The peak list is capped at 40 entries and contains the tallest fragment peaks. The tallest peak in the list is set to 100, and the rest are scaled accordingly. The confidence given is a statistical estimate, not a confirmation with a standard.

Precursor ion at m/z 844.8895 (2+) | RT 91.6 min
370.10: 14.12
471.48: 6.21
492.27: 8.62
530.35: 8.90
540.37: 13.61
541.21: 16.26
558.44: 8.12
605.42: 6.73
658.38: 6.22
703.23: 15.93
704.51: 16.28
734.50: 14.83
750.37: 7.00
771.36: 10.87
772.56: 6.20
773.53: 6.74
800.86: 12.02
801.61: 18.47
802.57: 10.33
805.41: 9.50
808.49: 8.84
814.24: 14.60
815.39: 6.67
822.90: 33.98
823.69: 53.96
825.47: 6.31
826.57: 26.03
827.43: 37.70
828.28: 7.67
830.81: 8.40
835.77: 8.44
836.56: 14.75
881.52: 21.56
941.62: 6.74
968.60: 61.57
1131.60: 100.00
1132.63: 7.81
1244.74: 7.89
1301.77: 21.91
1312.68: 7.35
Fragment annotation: 492.27 is y4, 605.42 is y5, 734.50 is y6, 881.52 is y7, 968.60 is y8, 1131.60 is y9, 1244.74 is y10, 1301.77 is y11, 558.44 is b6, 808.49 is b8, 1312.68 is b12, 540.37 is b6-H2O, 530.35 is a6, 835.77 is precursor-H2O^2, 1132.63 is y9+i
Matches:
1. [Carbamidomethyl]-GGSEGIYSFELDTEK, 0.25

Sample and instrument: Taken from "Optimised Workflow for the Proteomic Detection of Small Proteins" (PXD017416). Sample species: Bacillus subtilis subsp. subtilis str. 168. Sample conditions: strain: 168 trp+; material: cells; extract: Lys-C digest; method: LTQ Orbitrap Elite, CID. Method used for fragmentation: CID. Fragment m/z values are accurate only to about 0.5.